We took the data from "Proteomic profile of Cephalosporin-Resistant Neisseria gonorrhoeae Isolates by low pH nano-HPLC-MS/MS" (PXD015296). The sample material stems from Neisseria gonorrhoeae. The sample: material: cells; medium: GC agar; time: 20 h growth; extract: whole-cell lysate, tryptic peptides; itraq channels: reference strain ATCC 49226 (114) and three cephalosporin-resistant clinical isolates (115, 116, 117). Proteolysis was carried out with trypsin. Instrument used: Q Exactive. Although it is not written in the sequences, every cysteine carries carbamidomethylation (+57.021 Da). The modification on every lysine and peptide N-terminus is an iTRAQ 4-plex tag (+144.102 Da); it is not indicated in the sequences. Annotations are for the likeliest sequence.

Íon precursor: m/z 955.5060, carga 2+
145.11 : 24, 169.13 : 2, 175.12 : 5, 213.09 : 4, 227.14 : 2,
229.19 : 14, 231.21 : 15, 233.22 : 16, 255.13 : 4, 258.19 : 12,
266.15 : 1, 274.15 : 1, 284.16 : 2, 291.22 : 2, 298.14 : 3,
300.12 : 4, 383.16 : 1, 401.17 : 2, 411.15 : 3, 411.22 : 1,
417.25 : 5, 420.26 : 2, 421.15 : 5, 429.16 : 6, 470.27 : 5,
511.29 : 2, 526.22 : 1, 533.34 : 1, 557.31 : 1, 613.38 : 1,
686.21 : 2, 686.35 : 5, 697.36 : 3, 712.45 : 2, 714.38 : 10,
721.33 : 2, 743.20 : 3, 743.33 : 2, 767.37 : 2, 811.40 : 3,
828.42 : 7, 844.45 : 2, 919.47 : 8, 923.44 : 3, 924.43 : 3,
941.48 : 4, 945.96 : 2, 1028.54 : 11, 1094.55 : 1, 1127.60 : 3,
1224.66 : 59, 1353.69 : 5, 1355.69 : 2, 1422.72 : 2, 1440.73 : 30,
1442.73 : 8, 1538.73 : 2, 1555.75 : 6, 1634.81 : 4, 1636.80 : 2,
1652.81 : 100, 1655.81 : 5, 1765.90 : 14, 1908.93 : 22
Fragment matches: 175.12 -> y1, 417.25 -> y3, 714.38 -> y6, 828.42 -> y7, 1028.54 -> y9, 1127.60 -> y10, 1224.66 -> y11, 1440.73 -> y13, 1555.75 -> y14, 1652.81 -> y15, 258.19 -> b1, 470.27 -> b3, 557.31 -> b4, 686.35 -> b5, 697.36 -> y6-NH3, 811.40 -> y7-NH3, 1422.72 -> y13-H2O, 1538.73 -> y14-NH3, 1634.81 -> y15-H2O, 213.09 -> PD internal, 266.15 -> PVS-H2O internal, 284.16 -> PVS internal, 298.14 -> PAE internal, 300.12 -> PDS internal, 411.22 -> PAEL internal, 429.16 -> PDSE internal, 511.29 -> PVSIN internal, 526.22 -> PDSEP internal, 145.11 -> whole tag
Best hit: IPDSEPVSINPAELER, probability 99%
Elemental formula: C80[13C]3H136N21[15N]O29 | Share of listed intensity explained: 66% | Bond coverage: 11 of 15 | Measured neutral mass: 1908.997 Da